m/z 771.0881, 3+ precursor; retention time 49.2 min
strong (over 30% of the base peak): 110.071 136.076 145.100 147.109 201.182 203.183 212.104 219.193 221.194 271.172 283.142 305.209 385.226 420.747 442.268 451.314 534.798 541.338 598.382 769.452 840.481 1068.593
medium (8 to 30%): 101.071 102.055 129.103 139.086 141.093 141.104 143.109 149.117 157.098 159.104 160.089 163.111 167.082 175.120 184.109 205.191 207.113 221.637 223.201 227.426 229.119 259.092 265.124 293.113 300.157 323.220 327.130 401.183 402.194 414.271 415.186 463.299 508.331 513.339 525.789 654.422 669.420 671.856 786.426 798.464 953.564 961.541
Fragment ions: 451.314 = y1; 598.382 = y2; 669.420 = y3; 798.464 = y4; 442.268 = b1; 221.637 = b1(2+); 541.338 = b2; 271.172 = b2(2+); 654.422 = b3; 769.452 = b4; 385.226 = b4(2+); 840.481 = b5; 420.747 = b5(2+); 953.564 = b6; 1068.593 = b7; 534.798 = b7(2+); 525.789 = b7-H2O(2+); 414.271 = a1; 513.339 = a2; 212.104 = PN internal; 229.119 = LD internal; 293.113 = YE internal; 327.130 = DPN internal; 102.055 = imm(E); 110.071 = imm(H); 136.076 = imm(Y); 305.209 = whole tag
Ranking:
* (itraq8)-HVLDALDPNAYEAFK(itraq8), probability 0.99
Precursor mass error: -1.9 ppm; Bond coverage: 11 of 14; Precursor neutral mass: 2310.242 Da; Stretches of unproven order: P8-Y11

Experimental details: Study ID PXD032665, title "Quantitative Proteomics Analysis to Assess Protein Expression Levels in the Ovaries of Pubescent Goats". Sample source (organism): Capra hircus. Conditions of this sample: strain: Anhui white goat; material: ovary; itraq mix: prepubertal and pubertal ovaries. Proteolytic enzyme: trypsin. Run on Q Exactive HF.